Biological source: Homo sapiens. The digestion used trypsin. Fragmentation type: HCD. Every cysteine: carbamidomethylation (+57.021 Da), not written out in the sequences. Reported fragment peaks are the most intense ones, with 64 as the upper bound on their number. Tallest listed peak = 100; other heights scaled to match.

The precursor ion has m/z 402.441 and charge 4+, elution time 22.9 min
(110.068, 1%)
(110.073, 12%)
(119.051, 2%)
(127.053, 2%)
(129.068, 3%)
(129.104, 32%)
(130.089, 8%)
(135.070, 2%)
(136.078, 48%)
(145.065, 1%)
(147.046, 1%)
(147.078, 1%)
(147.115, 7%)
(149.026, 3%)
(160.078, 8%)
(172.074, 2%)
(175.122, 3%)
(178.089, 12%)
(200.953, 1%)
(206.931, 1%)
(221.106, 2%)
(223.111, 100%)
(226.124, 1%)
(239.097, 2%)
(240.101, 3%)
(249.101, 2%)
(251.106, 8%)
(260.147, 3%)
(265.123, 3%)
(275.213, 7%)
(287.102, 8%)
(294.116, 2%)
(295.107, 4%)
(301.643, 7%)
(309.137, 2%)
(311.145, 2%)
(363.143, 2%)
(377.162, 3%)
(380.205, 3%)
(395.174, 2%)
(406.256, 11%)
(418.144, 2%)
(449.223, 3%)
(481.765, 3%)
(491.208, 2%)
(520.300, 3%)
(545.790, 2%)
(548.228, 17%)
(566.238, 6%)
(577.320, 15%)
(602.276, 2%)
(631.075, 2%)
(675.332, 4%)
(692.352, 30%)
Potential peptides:
1. SYEQHNGVDGNMKK (firm, 99%)
Monoisotopic mass: 1605.7206 Da; Intensity explained: 72%; Protein: Metastasis-associated protein MTA1 (MTA1, Q13330); Protein positions: 584-597; Protein's organism: Homo sapiens; Precursor neutral mass: 1605.735 Da
Labelled peaks: 110.073 imm H | 129.104 y1-H2O | 130.089 y1-NH3 | 136.078 imm Y | 147.115 y1 | 172.074 internal NG | 223.111 a2 | 251.106 b2 | 260.147 internal MK | 275.213 y2 | 287.102 internal DGN | 309.137 internal HNG | 377.162 internal EQH-H2O | 395.174 internal EQH | 406.256 y3 | 418.144 internal DGNM | 520.300 y4 | 577.320 y5 | 692.352 y6